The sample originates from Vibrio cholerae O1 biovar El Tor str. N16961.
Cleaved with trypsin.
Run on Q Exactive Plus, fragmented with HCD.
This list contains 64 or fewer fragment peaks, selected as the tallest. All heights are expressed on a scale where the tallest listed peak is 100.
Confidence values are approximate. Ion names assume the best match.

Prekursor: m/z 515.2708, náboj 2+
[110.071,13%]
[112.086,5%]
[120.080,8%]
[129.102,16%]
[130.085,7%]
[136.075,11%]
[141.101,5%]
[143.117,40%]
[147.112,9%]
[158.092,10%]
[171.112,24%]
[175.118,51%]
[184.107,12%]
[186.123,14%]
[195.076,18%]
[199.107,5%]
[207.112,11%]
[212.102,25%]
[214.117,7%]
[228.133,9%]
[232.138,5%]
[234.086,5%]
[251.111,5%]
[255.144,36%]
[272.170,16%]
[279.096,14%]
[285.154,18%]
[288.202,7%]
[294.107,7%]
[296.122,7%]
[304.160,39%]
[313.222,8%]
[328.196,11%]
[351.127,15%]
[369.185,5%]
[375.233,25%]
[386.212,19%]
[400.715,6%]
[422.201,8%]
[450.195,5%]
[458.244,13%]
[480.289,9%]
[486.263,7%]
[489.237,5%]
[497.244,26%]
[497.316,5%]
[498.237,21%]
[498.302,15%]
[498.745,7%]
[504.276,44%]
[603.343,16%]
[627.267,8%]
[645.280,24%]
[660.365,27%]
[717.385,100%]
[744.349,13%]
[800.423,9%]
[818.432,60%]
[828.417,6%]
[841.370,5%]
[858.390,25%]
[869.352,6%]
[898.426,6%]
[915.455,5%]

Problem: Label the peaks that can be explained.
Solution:
- 175.118: y1 +R
- 288.202: y2 +L
- 375.233: y3 +S
- 504.276: y4 +E
- 603.343: y5 +V
- 660.365: y6 +G
- 717.385: y7 +G
- 818.432: y8 +T
- 458.244: y9++ +P
- 212.102: b2 +NP
- 158.092: y1-NH3
- 486.263: y4-H2O
- 800.423: y8-H2O
- 400.715: y8-H2O++
- 195.076: b2-NH3
- 296.122: b3-NH3
- 184.107: a2
- 285.154: a3
- 171.112: PT-CO internal
- 199.107: PT internal
- 214.117: GGV internal
- 112.086: immonium R-NH3

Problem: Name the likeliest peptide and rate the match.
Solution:
1. NPTGGVESLR (prob. 99%)